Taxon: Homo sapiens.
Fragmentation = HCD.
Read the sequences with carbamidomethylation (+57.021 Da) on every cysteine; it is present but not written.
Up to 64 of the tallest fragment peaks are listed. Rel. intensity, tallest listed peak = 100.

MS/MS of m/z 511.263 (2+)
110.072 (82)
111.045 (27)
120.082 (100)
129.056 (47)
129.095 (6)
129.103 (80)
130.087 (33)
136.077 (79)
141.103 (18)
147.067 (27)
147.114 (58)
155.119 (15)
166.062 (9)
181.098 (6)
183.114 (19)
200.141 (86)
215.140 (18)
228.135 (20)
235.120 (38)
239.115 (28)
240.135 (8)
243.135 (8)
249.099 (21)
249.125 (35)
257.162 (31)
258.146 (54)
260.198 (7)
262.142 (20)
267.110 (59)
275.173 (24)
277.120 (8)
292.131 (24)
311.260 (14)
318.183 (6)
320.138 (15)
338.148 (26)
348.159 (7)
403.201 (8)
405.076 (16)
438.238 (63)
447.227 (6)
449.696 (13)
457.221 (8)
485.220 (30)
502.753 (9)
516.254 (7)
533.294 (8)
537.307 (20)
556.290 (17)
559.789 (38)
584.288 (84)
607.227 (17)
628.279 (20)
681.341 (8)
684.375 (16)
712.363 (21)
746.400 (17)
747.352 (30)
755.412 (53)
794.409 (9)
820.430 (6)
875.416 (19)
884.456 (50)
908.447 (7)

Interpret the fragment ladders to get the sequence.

Given a precursor m/z of 511.263 and a charge of 2+, the neutral mass equals 1020.511 Da.

y ions, from the C-terminus, starting at water plus a proton (19.018):
y1 147.114: +128.096 = K
y2 275.173: +128.059 = Q
y3 438.238: +163.065 = Y
y4 537.307: +99.069 = V
y5 684.375: +147.068 = F
y6 755.412: +71.037 = A
y7 884.456: +129.044 = E
Spacing between the final y ion and MH+: 137.06 = H

b ions read from the N-terminal end; the starting point is a proton (1.007):
b2 267.110: +266.103 = perhaps E + H (order unknown)
b3 338.148: +71.038 = A
b4 485.220: +147.072 = F
b5 584.288: +99.068 = V
b6 747.352: +163.064 = Y
b7 875.416: +128.064 = Q
How far from the last b ion to MH+ minus water? 128.09 = K

The spectrum matches HEAFVYQK, whose calculated mass is 1020.503 Da.

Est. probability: 99%
Peaks accounted for: 147.114 is y1, 275.173 is y2, 438.238 is y3, 537.307 is y4, 684.375 is y5, 755.412 is y6, 884.456 is y7, 267.110 is b2, 338.148 is b3, 485.220 is b4, 584.288 is b5, 747.352 is b6, 875.416 is b7, 129.103 is y1-H2O, 130.087 is y1-NH3, 257.162 is y2-H2O, 258.146 is y2-NH3, 249.099 is b2-H2O, 320.138 is b3-H2O, 239.115 is a2, 457.221 is a4, 556.290 is a5, 502.753 is p-NH3(2+), 292.131 is int(YQ), 318.183 is int(AFV), 348.159 is int(EAF), 447.227 is int(EAFV), 110.072 is imm H, 120.082 is imm F, 136.077 is imm Y